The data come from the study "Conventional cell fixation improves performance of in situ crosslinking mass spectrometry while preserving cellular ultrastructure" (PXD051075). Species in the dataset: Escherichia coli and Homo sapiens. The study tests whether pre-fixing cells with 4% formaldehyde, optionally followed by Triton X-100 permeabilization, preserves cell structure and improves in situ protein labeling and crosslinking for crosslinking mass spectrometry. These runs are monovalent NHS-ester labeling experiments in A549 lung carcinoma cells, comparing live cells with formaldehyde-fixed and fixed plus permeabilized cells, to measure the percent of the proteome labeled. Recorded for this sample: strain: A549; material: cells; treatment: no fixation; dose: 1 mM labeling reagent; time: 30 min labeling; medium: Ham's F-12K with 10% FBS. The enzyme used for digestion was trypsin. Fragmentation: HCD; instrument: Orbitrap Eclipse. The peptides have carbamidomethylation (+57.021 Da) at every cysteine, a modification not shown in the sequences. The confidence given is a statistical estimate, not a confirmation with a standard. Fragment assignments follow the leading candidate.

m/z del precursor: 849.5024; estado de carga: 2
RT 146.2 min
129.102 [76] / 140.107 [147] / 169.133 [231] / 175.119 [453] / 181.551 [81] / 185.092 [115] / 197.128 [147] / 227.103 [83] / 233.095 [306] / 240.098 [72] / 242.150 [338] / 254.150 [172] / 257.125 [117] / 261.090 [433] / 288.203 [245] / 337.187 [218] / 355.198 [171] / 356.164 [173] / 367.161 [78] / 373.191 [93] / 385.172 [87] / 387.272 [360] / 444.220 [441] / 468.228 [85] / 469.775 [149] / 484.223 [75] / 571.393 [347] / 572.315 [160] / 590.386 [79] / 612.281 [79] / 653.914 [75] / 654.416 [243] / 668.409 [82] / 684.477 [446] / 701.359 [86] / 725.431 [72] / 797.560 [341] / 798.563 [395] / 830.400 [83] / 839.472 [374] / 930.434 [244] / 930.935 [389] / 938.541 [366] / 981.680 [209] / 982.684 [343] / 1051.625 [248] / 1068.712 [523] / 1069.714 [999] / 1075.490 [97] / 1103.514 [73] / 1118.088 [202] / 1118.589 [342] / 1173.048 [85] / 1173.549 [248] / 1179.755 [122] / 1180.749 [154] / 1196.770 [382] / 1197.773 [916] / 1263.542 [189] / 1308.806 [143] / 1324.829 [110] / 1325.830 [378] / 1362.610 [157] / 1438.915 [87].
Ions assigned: 175.119 is y1, 233.095 is a2, 261.090 is b2, 288.203 is y2, 356.164 is b3-18, 373.191 is internal-MLQ, 387.272 is y3, 484.223 is b4-18, 571.393 is y4, 612.281 is b5-18, 653.914 is y10-18(2+), 684.477 is y5, 797.560 is y6, 981.680 is y7, 1068.712 is y8, 1179.755 is y9-17, 1180.749 is y9-17 isotope, 1196.770 is y9, 1324.829 is y10
Top hit: EMLQQSK[Propionyl]ILK[Propionyl]VIR
Certainty: 0.90
Monoisotopic mass: 1696.9910 Da; Error: -0.4 ppm; Matched intensity: 33%; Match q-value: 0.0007; Stretches of unproven order: E1-M2